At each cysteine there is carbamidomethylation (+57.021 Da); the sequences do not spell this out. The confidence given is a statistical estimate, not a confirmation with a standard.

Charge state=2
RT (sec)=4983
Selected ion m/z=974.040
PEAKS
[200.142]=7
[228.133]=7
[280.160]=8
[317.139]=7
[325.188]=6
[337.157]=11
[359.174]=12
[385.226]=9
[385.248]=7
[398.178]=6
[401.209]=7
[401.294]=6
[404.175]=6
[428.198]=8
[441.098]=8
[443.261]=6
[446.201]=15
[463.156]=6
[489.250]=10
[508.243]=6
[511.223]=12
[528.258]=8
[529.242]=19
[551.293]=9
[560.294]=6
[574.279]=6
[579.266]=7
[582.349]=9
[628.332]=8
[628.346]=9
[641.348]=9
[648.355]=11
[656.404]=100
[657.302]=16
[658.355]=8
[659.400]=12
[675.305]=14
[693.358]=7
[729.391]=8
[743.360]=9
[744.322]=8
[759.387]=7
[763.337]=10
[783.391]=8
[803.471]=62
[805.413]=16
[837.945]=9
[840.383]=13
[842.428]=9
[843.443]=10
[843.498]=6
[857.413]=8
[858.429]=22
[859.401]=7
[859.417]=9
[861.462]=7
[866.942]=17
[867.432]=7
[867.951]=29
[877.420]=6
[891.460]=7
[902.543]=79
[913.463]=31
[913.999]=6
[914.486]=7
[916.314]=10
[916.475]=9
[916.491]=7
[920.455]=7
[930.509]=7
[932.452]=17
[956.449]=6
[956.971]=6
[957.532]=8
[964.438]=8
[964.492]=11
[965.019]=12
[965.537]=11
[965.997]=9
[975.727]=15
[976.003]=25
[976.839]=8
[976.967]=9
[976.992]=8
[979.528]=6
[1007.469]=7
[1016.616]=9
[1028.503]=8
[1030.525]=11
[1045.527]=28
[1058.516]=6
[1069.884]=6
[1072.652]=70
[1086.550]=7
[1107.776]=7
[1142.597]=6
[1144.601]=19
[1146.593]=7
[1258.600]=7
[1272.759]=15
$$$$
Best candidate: NLMSTQSLGIVFGPTLLR
Reliability: 99%
Modifications: none
Formula: C87H147N23O25S
Backbone bonds with an ion: 10 of 17
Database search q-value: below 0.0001
From protein: Rho GTPase-activating protein 15 (ARHGAP15, Q53QZ3)
Position in protein: 423-440
Residues whose order the peaks leave open: N1-L2, T5-Q6, S7-L8, G13-T15, L16-R18
Identified fragments:
200.142  a2
228.133  b2
359.174  b3
401.294  y3
404.175  internal STQS
428.198  b4-H2O
446.201  b4
529.242  b5-H2O
656.404  y6
657.302  b6-H2O
675.305  b6
744.322  b7-H2O
803.471  y7
857.413  b8-H2O
902.543  y8
932.452  b9
965.019  precursor-H2O(2+)
965.537  precursor-NH3(2+)
1028.503  b10-NH3
1045.527  b10
1072.652  y10
1144.601  b11
1272.759  y12

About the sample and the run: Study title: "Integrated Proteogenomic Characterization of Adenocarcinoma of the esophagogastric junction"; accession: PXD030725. Source organism: Homo sapiens. Sample details: material: esophagogastric junction tissue. Protein cleavage by trypsin. Note that the instrument was autoflex.